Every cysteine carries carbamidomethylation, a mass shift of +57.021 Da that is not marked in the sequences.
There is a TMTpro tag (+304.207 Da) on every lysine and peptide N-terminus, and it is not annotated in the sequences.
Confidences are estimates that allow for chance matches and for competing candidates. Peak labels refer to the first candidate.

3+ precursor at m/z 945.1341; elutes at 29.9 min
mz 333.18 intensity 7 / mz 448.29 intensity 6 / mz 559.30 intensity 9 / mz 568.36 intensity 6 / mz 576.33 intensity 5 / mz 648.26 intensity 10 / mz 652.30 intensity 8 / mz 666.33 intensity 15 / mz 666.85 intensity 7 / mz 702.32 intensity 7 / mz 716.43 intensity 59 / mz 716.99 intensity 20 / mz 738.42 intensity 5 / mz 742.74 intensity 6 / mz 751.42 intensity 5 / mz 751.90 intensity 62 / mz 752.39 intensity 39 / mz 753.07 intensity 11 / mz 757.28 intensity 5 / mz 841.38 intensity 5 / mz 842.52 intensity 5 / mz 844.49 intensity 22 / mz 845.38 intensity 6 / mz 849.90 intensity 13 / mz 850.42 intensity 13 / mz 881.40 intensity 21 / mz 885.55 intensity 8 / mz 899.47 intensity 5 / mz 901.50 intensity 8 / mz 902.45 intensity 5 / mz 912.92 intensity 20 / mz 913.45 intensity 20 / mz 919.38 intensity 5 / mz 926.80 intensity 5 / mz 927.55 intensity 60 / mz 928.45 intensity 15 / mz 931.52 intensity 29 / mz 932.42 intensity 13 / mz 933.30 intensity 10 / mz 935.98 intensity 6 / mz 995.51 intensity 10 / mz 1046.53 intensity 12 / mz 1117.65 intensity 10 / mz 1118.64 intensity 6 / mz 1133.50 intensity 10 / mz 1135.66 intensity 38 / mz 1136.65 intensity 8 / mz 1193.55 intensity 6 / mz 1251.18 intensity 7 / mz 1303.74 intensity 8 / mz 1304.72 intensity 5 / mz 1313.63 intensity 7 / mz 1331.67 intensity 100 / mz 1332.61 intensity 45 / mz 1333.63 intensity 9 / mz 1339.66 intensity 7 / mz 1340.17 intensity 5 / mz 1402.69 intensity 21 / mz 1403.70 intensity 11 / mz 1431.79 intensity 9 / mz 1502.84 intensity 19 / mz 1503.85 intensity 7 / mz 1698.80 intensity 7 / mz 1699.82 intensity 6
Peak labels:
m/z 333.18: y3 +ASR
m/z 448.29: y4 +D
m/z 648.26: y6 +AE
m/z 844.49: y8 +PV
m/z 931.52: y9 +S
m/z 1046.53: y10 +D
m/z 1133.50: y11 +S
m/z 1331.67: y13 +PT
m/z 666.33: y13(2+)
m/z 1402.69: y14 +A
m/z 1698.80: y17 +PAQ
m/z 849.90: y17(2+)
m/z 576.33: b2 +RD
m/z 1135.66: b9
m/z 568.36: b9(2+)
m/z 1303.74: b11 +PA
m/z 652.30: b11(2+)
m/z 1431.79: b12 +Q
m/z 716.43: b12(2+)
m/z 1502.84: b13 +A
m/z 751.90: b13(2+)
m/z 995.51: b18(2+)
m/z 1193.55: b22(2+)
m/z 1251.18: b23(2+) +D
m/z 913.45: y9-H2O
m/z 1313.63: y13-H2O
m/z 1117.65: b9-H2O
m/z 885.55: b16-H2O(2+)
m/z 559.30: y5-H2O or b2-NH3
m/z 845.38: y8 iso1
m/z 932.42: y9 iso1
m/z 1136.65: b9 iso1
m/z 1304.72: b11 iso1
m/z 1332.61: y13 iso1
m/z 1403.70: y14 iso1
m/z 1503.85: b13 iso1
m/z 1699.82: y17 iso1
Interpretation: RDAAASASTPAQAPTSDSPVAEDASR
Match confidence: good
Modified residues: only the fixed ones
Monoisotopic mass: 2832.3810 Da
Error: -0.2 ppm
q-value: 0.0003
Protein match: FAD-linked sulfhydryl oxidase ALR (GFER, P55789)
Location: 42-67
Measured neutral mass: 2832.380 Da

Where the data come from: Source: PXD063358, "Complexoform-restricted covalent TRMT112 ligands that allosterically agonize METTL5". In terms of species, the sample is from Homo sapiens. Conditions of this sample: strain: Ramos; material: cells; extract: streptavidin enrichment of probe-labelled proteins (protein-directed ABPP); method: TMT multiplex, MS3, Orbitrap; multiplexed conditions: DMSO or competitors FWG-1A, FWG-1B, FWG-2A, FWG-2B (50 µM, 3 h) followed by alkyne probes FWG-3A, FWG-3B, FWG-4A, FWG-4B (10 µM, 1 h); fraction: 03. enzyme=trypsin. Ion dissociation was performed by CID. Expect fragment mass errors of up to 0.5 m/z.